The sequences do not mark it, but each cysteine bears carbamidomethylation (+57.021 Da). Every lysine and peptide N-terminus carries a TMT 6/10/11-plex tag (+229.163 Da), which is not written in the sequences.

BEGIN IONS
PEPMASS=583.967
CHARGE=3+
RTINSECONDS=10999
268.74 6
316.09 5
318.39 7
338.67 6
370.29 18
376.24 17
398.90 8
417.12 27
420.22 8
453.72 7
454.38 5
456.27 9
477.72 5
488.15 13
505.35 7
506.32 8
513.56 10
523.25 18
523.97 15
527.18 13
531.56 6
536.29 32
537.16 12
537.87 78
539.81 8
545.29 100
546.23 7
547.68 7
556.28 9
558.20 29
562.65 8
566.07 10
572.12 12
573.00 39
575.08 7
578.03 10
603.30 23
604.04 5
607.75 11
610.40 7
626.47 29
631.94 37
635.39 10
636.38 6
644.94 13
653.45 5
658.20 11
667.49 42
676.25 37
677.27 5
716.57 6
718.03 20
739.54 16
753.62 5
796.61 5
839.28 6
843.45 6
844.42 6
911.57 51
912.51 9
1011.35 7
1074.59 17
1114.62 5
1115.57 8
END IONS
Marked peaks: y5 = 545.29 | b8++ = 537.87 | b7 = 911.57 | b11++ = 667.49 | y6 = 676.25 | b10++ = 631.94 | b4 = 626.47 | y3 = 417.12 | b9++ = 603.30 | b12++ = 718.03 | b5++ = 370.29 | b8 = 1074.59 | b5 = 739.54 | y5-H2O = 527.18 | y4 = 488.15 | y6-H2O = 658.20 | p-H2O+++ = 578.03 | b7++ = 456.27 | b7 M+1 = 912.51 | y9++ = 506.32 | y10++ = 562.65 | y7++ = 420.22 | y5 M+1 = 546.23 | y9 = 1011.35 | y7 = 839.28 | y6++ = 338.67 | y2 = 316.09 | b6 = 796.61 | y8++ = 477.72 | y6 M+1 = 677.27
Peptide matches:
1) VILALGDYMGATCH (confidence 99%)
Modifications: only the fixed ones
Monoisotopic mass: 1748.8793 Da
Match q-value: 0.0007
Neutral mass: 1748.879 Da
Cleavage: one end was not made by the enzyme
Residues the ladder does not order: V1-A4, C13-H14

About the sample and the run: The sample was prepared from Homo sapiens. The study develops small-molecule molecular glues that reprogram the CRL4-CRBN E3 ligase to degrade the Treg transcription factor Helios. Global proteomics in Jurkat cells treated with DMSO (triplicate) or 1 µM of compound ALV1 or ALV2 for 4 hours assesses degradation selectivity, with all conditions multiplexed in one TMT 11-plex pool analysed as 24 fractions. Conditions of this sample: run type: fraction series; strain: Jurkat; material: cells; health: T-cell acute lymphoblastic leukemia cell line; time: 4 hours; tmt channels: vehicle (DMSO) x3, ALV1 1 µM, ALV2 1 µM; fraction: 5. The digesting enzyme was trypsin. The spectra come from Orbitrap Fusion Lumos, and fragmentation was by CID. Fragment m/z values are accurate only to about 0.5.